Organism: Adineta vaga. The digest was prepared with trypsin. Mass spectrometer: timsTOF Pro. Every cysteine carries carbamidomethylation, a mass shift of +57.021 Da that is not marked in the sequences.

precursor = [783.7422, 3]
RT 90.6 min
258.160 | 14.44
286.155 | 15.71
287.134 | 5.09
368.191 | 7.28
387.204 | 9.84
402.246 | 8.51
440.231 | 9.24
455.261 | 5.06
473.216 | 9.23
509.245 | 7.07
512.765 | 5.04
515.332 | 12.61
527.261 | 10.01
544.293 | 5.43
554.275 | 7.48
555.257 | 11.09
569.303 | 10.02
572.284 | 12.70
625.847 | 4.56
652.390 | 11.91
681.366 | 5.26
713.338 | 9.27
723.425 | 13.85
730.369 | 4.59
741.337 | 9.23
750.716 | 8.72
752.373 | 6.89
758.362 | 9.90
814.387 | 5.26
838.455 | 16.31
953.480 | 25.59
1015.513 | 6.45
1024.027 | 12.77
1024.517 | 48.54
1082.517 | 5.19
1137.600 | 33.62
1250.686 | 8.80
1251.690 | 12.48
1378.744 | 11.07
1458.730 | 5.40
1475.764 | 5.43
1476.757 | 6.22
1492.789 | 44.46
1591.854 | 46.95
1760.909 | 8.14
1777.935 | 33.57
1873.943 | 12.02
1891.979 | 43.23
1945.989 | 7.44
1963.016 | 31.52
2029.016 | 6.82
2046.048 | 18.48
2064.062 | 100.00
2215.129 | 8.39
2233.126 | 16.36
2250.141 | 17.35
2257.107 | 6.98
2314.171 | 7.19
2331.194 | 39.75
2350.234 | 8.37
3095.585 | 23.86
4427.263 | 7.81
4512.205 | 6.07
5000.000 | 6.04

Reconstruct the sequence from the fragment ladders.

A precursor at m/z 783.7422 with charge 3+ means a neutral mass of 2348.205 Da.

From a start of water plus a proton (19.018), the y ions read from the C-terminal end:
y? 402.246: +383.228 = an unread stretch
y? 515.332: +113.086 = L/I
y? 652.390: +137.058 = H
y? 723.425: +71.035 = A
y? 838.455: +115.030 = D
y? 953.480: +115.025 = D
y? 1024.517: +71.037 = A
y? 1137.600: +113.083 = L/I
y? 1250.686: +113.086 = L/I
y? 1378.744: +128.058 = Q
y? 1492.789: +114.045 = N
y? 1591.854: +99.065 = V
y? 1777.935: +186.081 = W
y? 1891.979: +114.044 = N
y? 1963.016: +71.037 = A
y? 2064.062: +101.046 = T
y? 2250.141: +186.079 = W
From the final y ion to the whole peptide (MH+): 99.07 = V

b series | from N-terminus | start H+ (1.007):
b2 286.155: +285.148 = perhaps E + R, or V + W (order unknown)
b3 387.204: +101.049 = T
b5 572.284: +185.080 = perhaps A + N, or G + Q (order unknown)
b6 758.362: +186.078 = W

What the steps support is VWTANWVNQLLADDAHL[383.228 Da]; they leave the rest open. L is written for L/I.

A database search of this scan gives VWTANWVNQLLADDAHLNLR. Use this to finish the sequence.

383.228 Da is NLR, whose residues add up to 383.228.
Peptide mass: 2348.203 Da (calculated).

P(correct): 0.99
Marked peaks:
a2 258.160
b2 286.155
TAN internal 287.134
b3 387.204
y3 402.246
b4-H2O 440.231
VNQL internal 455.261
WTAN internal 473.216
y9 2+ 512.765
y4 515.332
b5-H2O 554.275
b5-NH3 555.257
y10 2+ 569.303
b5 572.284
y11 2+ 625.847
y5 652.390
y12-NH3 2+ 681.366
y6 723.425
a6 730.369
b6-NH3 741.337
y19 3+ 750.716
b6 758.362
y7 838.455
y8 953.480
y18-NH3 2+ 1024.027
y9 1024.517
y10 1137.600
y11 1250.686
y11 isotope 1251.690
y12 1378.744
y13-NH3 1475.764
y13-NH3 isotope 1476.757
y13 1492.789
y14 1591.854
y15-NH3 1760.909
y15 1777.935
y16 1891.979
y17-NH3 1945.989
y17 1963.016
y18-H2O 2046.048
y18 2064.062
y19-NH3 2233.126
y19 2250.141